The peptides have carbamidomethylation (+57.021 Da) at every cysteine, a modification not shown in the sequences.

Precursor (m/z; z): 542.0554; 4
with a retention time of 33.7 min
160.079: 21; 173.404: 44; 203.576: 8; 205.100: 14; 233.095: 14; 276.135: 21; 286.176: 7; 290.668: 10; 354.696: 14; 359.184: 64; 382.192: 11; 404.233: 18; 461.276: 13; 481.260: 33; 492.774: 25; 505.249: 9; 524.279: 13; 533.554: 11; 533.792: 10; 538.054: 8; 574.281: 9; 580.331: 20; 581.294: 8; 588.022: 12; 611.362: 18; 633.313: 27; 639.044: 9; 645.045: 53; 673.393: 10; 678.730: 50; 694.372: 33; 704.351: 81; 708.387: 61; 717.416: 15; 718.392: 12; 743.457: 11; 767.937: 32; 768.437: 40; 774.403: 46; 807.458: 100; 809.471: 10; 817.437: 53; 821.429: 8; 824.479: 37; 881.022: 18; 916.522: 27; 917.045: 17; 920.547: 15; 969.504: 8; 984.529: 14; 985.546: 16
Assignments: 574.281 y6; 774.403 y8 +SL; 984.529 y10 +PI; 492.774 y10^2; 717.416 y14^2; 767.937 y15^2 +T; 824.479 y16^2 +L; 881.022 y17^2 +L; 611.362 y18^3 +A; 645.045 y19^3 +T; 678.730 y20^3 +T; 233.095 b2 +MT; 205.100 a2; 286.176 int TAL; 768.437 y15^2 isotope
Candidates, best first:
1. MTTALLTLKAHPISLGESGPK, probability 0.99
Chemical formula: C96H165N25O29S | Calculated monoisotopic mass: 2164.1926 Da | Precursor mass error: -0.0 ppm | Matched intensity: 32% | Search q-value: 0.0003 | Protein match: D-alanyl-D-alanine carboxypeptidase (FEAC_08450, A0A0D8FWD0) | Species: Ferrimicrobium acidiphilum | Measured neutral mass: 2164.192 Da | Residues whose order the peaks leave open: L8-H11, P12-I13, S14-L15, G16-K21

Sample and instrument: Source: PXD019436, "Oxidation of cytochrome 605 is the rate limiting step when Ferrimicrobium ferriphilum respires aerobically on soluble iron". Species of origin: Ferrimicrobium acidiphilum DSM 19497. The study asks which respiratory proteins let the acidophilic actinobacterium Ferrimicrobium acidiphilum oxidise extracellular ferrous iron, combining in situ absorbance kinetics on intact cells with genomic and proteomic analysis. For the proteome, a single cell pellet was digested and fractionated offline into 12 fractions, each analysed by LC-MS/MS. Sample details: strain: DSM 19497; material: cells. Proteolysis: trypsin. Note that the data were acquired on Orbitrap Fusion with HCD fragmentation.